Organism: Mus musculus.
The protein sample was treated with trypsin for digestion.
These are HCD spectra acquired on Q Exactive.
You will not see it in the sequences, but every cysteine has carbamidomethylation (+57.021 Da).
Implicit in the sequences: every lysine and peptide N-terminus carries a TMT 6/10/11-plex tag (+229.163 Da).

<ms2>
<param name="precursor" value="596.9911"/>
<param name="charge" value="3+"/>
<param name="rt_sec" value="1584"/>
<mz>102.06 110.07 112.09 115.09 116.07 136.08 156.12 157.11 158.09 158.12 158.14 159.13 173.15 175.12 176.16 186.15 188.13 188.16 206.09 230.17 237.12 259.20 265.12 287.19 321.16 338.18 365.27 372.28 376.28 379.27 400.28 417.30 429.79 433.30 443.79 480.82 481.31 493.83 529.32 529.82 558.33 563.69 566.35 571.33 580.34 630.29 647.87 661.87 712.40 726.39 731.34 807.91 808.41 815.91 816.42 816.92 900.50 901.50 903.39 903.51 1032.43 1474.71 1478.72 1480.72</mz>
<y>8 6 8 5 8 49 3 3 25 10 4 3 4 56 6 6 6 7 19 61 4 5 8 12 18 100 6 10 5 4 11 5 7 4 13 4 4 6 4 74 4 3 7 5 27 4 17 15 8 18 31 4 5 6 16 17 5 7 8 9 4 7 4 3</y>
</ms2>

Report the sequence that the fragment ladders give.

Taking the precursor at m/z 596.9911 with its charge of 3+, we get a neutral mass of 1787.951 Da.

y series, reading in from the C-terminus, initial value water plus a proton (19.018):
y1 175.12: +156.10 = R
y2 338.18: +163.06 = Y
y4 630.29: +292.11 = maybe E + Y; order not shown
y5 731.34: +101.05 = T
y7 903.39: +172.05 = maybe D + G; order not shown
y8 1032.43: +129.04 = E
Gap from the last y ion to MH+: 756.53 = an unread stretch

b ladder, read from the N-terminal end, beginning with a proton (1.007):
b1 287.19: +286.18 = G with the terminal +229.16
b2 400.28: +113.09 = L/I

b 400.28 plus y 1032.43 differs from the neutral mass plus two protons by 357.26 = K(+229.16)

Putting the steps together: GLKE[gap 172.05]T[gap 292.11]YR. This is not a full sequence. Mass does not tell L from I, so L stands for either.

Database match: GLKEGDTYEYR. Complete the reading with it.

GD accounts for the 172.05 gap (calc. 172.048).
YE accounts for the 292.11 gap (calc. 292.106).
The peptide's calculated mass is 1787.946 Da.

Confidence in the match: 99%
Labelled peaks: y2 at 338.18 | b6²⁺ at 529.82 | tag ion at 230.17 | y1 at 175.12 | imm. Y at 136.08 | y5 at 731.34 | b7²⁺ at 580.34 | y1-NH3 at 158.09 | y2-NH3 at 321.16 | b9²⁺ at 726.39 | b8²⁺ at 661.87 | b4²⁺ at 443.79 | b1 at 287.19 | b2 at 400.28 | a2 at 372.28 | imm. E at 102.06 | imm. R-NH3 at 112.09 | internal TY at 265.12 | y7 at 903.39 | b7-H2O²⁺ at 571.33 | a1 at 259.20 | y4 at 630.29 | b3²⁺ at 379.27 | internal TY-CO at 237.12 | y8 at 1032.43 | y1-H2O at 157.11